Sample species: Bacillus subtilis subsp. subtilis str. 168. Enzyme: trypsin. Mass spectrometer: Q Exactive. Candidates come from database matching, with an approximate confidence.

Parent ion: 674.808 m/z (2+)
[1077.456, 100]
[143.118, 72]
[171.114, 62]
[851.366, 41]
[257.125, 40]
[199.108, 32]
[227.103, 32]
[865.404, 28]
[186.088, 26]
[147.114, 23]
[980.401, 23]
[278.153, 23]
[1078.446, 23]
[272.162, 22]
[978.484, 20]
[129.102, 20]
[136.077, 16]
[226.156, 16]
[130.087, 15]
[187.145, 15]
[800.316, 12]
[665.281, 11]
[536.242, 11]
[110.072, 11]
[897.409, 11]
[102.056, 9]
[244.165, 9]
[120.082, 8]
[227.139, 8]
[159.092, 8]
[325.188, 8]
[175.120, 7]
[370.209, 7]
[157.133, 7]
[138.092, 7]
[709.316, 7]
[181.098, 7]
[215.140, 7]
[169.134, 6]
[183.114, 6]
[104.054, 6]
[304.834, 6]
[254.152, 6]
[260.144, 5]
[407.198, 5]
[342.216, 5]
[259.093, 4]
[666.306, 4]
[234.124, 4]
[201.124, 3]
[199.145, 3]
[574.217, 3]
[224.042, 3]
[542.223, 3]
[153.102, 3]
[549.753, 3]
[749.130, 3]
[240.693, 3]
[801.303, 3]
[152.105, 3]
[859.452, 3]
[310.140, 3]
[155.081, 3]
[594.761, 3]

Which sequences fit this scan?
GLTPEWEEEMK
Match confidence: 99%

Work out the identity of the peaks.
147.114 -> y1, 278.153 -> y2, 407.198 -> y3, 536.242 -> y4, 665.281 -> y5, 851.366 -> y6, 980.401 -> y7, 1077.456 -> y8, 171.114 -> b2, 272.162 -> b3, 129.102 -> y1-18, 130.087 -> y1-17, 260.144 -> y2-18, 153.102 -> b2-18, 254.152 -> b3-18, 143.118 -> a2, 244.165 -> a3, 666.306 -> p-17^2+, 181.098 -> int. TP-18, 187.145 -> int. LT-28, 199.108 -> int. TP, 215.140 -> int. LT, 227.103 -> int. PE, 259.093 -> int. EE, 542.223 -> int. PEWE, 574.217 -> int. EWEE, 800.316 -> int. PEWEEE, 102.056 -> imm E, 104.054 -> imm M, 159.092 -> imm W

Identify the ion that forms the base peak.
The ion y8 gives the peak at m/z 1077.456; it corresponds to the last 8 residues (PEWEEEMK), charge 1+.

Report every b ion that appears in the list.
b2 and b3.